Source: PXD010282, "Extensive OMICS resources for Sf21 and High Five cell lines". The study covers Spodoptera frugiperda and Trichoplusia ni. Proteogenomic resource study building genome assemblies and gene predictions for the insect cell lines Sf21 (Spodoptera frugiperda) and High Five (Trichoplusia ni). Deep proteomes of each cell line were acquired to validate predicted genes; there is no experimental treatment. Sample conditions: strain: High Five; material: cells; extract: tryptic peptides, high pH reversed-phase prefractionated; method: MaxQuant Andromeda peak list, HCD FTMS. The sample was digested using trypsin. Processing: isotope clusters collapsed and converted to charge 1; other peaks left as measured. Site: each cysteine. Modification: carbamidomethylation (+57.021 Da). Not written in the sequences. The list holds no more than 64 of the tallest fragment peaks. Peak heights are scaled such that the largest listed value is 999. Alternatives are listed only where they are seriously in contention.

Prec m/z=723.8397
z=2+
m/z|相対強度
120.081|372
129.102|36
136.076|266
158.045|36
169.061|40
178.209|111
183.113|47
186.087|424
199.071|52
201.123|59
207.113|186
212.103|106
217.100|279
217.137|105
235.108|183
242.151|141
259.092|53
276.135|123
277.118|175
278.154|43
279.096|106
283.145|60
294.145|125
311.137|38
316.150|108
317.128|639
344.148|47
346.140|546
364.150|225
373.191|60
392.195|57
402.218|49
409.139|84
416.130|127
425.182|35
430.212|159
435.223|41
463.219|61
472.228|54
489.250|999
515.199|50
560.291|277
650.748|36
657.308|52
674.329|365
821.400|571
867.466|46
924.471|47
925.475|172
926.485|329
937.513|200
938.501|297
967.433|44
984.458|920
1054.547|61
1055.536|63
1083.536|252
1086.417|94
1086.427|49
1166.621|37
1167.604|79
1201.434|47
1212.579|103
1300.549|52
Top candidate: FSEVYFNAPNMK (prob. 0.99)
Formula: C67H95N15O19S
Calculated mass: 1445.6649 Da
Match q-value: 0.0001
Stretches of unproven order: F1-S2
Annotated peaks: 120.08 is imm(F), 129.10 is y(1)-H2O, 136.08 is imm(Y), 186.09 is NA internal, 207.11 is a(2), 212.10 is PN internal, 217.10 is b(2)-H2O, 235.11 is b(2), 278.15 is y(2), 283.15 is YF-CO internal, 311.14 is YF internal, 316.15 is SEV internal, 346.14 is b(3)-H2O, 364.15 is b(3), 392.20 is y(3), 425.18 is YFN internal, 435.22 is a(4), 463.22 is b(4), 472.23 is y(4)-NH3, 489.25 is y(4), 560.29 is y(5), 657.31 is y(6)-NH3, 674.33 is y(6), 821.40 is y(7), 967.43 is y(8)-NH3, 984.46 is y(8), 1083.54 is y(9), 1212.58 is y(10), 1300.55 is b(11)